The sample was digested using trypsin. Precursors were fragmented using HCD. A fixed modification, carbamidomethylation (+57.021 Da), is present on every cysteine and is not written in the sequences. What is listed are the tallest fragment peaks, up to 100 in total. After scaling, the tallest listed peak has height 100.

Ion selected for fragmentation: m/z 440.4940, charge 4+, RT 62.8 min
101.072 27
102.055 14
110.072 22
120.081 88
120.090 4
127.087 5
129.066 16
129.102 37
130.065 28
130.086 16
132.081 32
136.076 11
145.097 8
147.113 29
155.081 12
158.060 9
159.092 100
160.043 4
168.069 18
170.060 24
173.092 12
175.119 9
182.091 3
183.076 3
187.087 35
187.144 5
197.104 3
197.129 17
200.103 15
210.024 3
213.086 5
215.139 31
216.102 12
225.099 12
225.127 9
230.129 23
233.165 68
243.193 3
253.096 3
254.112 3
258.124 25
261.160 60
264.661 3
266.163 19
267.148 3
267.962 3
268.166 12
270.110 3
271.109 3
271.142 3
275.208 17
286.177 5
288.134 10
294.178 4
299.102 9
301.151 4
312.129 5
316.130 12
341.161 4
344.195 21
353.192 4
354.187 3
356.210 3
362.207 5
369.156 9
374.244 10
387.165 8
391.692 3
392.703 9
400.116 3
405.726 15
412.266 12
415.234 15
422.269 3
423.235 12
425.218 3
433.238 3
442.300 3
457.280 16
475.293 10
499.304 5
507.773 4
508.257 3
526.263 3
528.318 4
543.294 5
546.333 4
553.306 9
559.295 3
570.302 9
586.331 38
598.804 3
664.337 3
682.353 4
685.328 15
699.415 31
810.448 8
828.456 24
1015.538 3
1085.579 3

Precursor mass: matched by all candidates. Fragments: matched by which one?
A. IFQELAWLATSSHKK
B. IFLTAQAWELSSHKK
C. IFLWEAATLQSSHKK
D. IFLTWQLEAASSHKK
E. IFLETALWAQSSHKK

Option B. b and y ions that find a matching peak: 8 for A, 14 for B, 7 for C, 8 for D and 8 for E.

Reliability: very strong
Interpreted peaks: 147.113 y1, 275.208 y2, 412.266 y3, 499.304 y4, 586.331 y5, 699.415 y6, 828.456 y7, 507.773 y8++, 1085.579 y9, 543.294 y9++, 261.160 b2, 374.244 b3, 475.293 b4, 546.333 b5, 129.102 y1-H2O, 130.086 y1-NH3, 810.448 y7-H2O, 405.726 y7-H2O++, 598.804 y10-NH3++, 457.280 b4-H2O, 528.318 b5-H2O, 233.165 a2, 145.097 internal-TA-CO, 155.081 internal-TA-H2O, 173.092 internal-TA, 187.144 internal-LT-CO, 197.104 internal-SH-CO, 197.129 internal-LT-H2O, 200.103 internal-AQ, 215.139 internal-LT, 225.099 internal-SH, 230.129 internal-AW-CO, 258.124 internal-AW, 266.163 internal-HK, 268.166 internal-LTA-H2O, 271.142 internal-AQA, 286.177 internal-LTA, 288.134 internal-WE-CO, 301.151 internal-TAQ, 312.129 internal-SSH, 316.130 internal-WE, 344.195 internal-FLT-H2O, 353.192 internal-SHK, 362.207 internal-FLT, 369.156 internal-AWE-H2O, 387.165 internal-AWE, 425.218 internal-LSSH, 101.072 immonium Q, 102.055 immonium E, 110.072 immonium H, 120.081 immonium F, 159.092 immonium W